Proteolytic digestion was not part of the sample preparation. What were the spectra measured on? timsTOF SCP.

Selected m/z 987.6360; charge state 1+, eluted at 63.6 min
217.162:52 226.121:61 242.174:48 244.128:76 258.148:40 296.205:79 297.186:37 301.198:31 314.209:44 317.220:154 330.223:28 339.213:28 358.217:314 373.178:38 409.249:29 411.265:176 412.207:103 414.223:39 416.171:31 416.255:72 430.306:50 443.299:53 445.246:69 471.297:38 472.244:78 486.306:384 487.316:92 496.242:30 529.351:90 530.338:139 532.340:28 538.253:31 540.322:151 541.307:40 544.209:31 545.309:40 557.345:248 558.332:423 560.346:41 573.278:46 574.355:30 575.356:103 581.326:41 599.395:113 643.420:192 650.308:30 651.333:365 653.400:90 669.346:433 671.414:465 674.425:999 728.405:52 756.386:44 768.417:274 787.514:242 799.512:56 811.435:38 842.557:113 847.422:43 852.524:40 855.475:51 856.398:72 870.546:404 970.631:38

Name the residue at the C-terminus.
It is valine (V).

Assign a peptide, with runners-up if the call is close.
SLLPFLKAV
Confidence: 0.99

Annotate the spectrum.
b3 (314.209) | y3 (317.220) | int(LPF) (358.217) | b4 (411.265) | y4 (430.306) | int(LLPF) (471.297) | int(PFLK) (486.306) | int(PFLK) 13C (487.316) | a5 (530.338) | b5-H2O (540.322) | int(PFLKA) (557.345) | b5 (558.332) | y5-NH3 (560.346) | a6 (643.420) | b6-H2O (653.400) | b6 (671.414) | y6 (674.425) | y7 (787.514) | b7 (799.512) | a8 (842.557) | b8-H2O (852.524) | b8 (870.546)

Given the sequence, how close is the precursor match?
Calculation gives m/z 987.6237, hence an error of +12.4 ppm.

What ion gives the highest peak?
m/z 674.425 is due to y6, that is, the last 6 residues (PFLKAV), charge 1+.

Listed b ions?
b3, b4, b5, b6, b7 and b8.

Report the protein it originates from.
Splicing factor 3B subunit 1 (SF3B1, O75533), residues 643 to 651.